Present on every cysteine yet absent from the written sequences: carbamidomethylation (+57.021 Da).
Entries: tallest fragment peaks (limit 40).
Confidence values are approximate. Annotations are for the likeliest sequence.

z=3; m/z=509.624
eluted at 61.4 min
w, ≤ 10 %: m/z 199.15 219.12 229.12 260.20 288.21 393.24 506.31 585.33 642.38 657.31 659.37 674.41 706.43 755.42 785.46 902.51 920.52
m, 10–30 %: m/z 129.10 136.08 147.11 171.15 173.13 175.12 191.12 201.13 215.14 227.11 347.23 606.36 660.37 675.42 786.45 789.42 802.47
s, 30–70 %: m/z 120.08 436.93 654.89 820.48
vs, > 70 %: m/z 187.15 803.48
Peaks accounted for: 175.12 y1 | 288.21 y2 | 789.42 y6 | 902.51 y7 | 606.36 y10++ | 654.89 y11++ | 436.93 y11+++ | 219.12 b2 | 191.12 a2 | 120.08 Imm-F
First choice: FAPPLVIKEDELR, firm
Mods: none; Formula: C71H115N17O20; Calculated monoisotopic mass: 1525.8504 Da; Matched intensity: 29%; Bonds covered: 6 of 12; From protein: Ornithine aminotransferase, mitochondrial (OAT, P04181); Taxon: Homo sapiens

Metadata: The sample was taken from Homo sapiens. The sample: strain: HEK293T; material: cells. Cleaved with trypsin. Tandem mass spectra were obtained on Orbitrap Fusion Lumos.